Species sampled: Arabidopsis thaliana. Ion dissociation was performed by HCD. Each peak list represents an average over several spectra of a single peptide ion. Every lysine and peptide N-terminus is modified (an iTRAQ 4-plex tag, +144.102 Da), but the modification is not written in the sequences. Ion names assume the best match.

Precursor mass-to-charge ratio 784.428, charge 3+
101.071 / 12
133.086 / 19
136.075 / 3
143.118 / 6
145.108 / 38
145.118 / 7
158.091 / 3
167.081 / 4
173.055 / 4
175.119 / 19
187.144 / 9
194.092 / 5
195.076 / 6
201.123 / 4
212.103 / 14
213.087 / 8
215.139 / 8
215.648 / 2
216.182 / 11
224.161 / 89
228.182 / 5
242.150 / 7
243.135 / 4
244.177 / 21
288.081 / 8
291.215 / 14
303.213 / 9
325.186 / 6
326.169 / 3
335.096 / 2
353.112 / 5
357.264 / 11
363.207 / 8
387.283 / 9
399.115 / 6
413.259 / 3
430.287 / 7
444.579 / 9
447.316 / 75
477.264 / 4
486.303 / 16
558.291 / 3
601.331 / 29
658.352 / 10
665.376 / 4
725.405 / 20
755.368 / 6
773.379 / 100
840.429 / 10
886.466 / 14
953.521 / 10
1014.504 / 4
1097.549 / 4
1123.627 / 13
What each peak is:
y1 175.12
y2 447.32
y2^2 224.16
y4 725.41
y4^2 363.21
y5 840.43
y6 953.52
y6^2 477.26
y8 1123.63
b1 244.18
b2 357.26
b3 486.30
b4 601.33
b5 658.35
b6 773.38
b7 886.47
y1-NH3 158.09
y2-NH3 430.29
y2-NH3^2 215.65
b6-H2O 755.37
b9-H2O 1097.55
a1 216.18
int. DG 173.06
int. TL-CO 187.14
int. TL 215.14
int. LQ 242.15
int. LE 243.14
int. DGD 288.08
imm(Q) 101.07
imm(Y) 136.08
tag ion 145.11
Peptide candidates:
- VLEDGDLQTLGIIDYDKR [secure, 99%]
Modified residues: only the fixed ones; Matched intensity: 79%; Bonds covered: 13 of 17; From protein: Carotenoid 9,10(9',10')-cleavage dioxygenase 1 (CCD1, O65572); Protein positions: 197-214; Order not shown by the fragments: Q8-L10, G11-I12, Y15-D16